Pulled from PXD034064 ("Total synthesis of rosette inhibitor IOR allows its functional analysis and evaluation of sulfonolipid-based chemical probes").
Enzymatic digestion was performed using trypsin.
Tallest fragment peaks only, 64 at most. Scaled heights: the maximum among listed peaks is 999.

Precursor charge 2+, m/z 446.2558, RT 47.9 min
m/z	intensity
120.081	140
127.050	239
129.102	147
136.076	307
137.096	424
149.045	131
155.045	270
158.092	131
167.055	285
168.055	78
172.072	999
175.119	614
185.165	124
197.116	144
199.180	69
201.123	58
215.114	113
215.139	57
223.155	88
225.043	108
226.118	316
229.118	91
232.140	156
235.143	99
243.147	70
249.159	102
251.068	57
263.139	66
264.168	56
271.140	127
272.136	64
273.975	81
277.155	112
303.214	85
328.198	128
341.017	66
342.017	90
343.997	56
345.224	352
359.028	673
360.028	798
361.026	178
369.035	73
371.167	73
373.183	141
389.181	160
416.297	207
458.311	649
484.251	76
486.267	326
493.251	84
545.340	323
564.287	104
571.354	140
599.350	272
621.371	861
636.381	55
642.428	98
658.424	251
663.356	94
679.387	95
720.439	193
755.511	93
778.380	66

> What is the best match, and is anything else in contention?
GNVYILGR
Certainty: confident

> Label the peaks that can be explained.
- 136.076: Y immonium
- 155.045: b2-NH3
- 158.092: y1-NH3
- 172.072: b2
- 175.119: y1
- 215.114: y2-NH3
- 232.140: y2
- 243.147: a3
- 271.140: b3
- 328.198: y3-NH3
- 345.224: y3
- 458.311: y4
- 621.371: y5
- 720.439: y6